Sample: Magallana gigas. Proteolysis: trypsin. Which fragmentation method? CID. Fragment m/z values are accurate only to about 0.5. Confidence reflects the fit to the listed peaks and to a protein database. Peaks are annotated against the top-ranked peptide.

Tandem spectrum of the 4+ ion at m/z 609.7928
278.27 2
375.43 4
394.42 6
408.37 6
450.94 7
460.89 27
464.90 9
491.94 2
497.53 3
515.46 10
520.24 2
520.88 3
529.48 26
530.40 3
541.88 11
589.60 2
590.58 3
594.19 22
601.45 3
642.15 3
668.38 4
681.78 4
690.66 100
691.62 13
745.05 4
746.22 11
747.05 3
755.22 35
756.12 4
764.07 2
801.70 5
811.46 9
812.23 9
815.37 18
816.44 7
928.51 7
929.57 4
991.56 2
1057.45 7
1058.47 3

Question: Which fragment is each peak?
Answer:
278.27: y2 +MK
375.43: y6^2
541.88: y9^2 +FAD
642.15: y11^2 +TV
690.66: y12^2 +P
460.89: y12^3
755.22: y13^2 +E
811.46: y14^2 +I
668.38: b6
815.37: b7 +F
408.37: b7^2
928.51: b8 +I
464.90: b8^2
1057.45: b9 +E
529.48: b9^2
746.22: y13-H2O^2 or y13-NH3^2
816.44: b7 iso1
929.57: b8 iso1
1058.47: b9 iso1

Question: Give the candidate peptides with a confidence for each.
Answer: M[Oxidation]GDKGYFIEPTVFADVKDEMK (confidence 0.99)